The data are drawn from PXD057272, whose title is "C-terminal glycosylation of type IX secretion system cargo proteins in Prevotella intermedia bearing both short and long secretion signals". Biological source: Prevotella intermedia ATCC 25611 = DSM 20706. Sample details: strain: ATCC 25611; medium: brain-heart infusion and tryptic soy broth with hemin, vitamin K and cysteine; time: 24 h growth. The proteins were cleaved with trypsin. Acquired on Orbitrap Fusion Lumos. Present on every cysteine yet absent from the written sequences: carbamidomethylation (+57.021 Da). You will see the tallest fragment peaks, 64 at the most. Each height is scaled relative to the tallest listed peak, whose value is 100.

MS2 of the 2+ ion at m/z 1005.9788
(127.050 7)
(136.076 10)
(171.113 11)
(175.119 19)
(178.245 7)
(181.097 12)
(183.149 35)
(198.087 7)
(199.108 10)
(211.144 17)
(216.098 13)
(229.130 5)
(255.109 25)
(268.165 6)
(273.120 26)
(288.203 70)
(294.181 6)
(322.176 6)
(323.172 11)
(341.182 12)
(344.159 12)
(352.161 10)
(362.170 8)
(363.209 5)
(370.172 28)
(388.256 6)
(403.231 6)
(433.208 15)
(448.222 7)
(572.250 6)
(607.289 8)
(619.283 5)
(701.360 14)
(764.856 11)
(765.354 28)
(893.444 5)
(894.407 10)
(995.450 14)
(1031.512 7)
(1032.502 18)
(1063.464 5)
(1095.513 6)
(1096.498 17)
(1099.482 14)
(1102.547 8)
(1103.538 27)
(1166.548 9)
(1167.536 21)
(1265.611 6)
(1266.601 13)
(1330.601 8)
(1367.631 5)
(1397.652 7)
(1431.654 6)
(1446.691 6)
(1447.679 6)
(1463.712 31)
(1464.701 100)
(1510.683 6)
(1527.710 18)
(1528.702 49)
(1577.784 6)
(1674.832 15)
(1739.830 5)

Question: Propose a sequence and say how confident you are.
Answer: GSQPLPTYATTQ[+0.9840]SAGM[+15.9949]DLR (confidence 0.99)

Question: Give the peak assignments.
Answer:
y14-CH4SO 1464.701
y2 288.203
y14 1528.702
int PL-CO 183.149
b4 370.172
y7 765.354
y11-CH4SO 1103.538
b3 273.120
b3-H2O 255.109
y11 1167.536
y1 175.119
y10-CH4SO 1032.502
y10 1096.498
int PL 211.144
y16-CH4SO 1674.832
int PTYA 433.208
y7-CH4SO 701.360
y9 995.450
y12-CH4SO 1266.601
int SQ 216.098
int PTY-H2O 344.159
int PT-H2O 181.097
y14^2 764.856
int PT-CO 171.113
y8 894.407
int PT 199.108
b4-H2O 352.161
immonium Y 136.076
y12 1330.601
int PTY 362.170
y5 607.289
int SQ-H2O 198.087
b2-H2O 127.050
y13 1431.654
y3 403.231
y15-CH4SO 1577.784
y14-H2O 1510.683

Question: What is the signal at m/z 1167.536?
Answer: That peak, m/z 1167.536, is y11: the last 11 residues (ATTQSAGMDLR), charge 1+.

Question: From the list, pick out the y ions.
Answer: y1, y2, y3, y5, y7, y8, y9, y10, y11, y12, y13 and y14.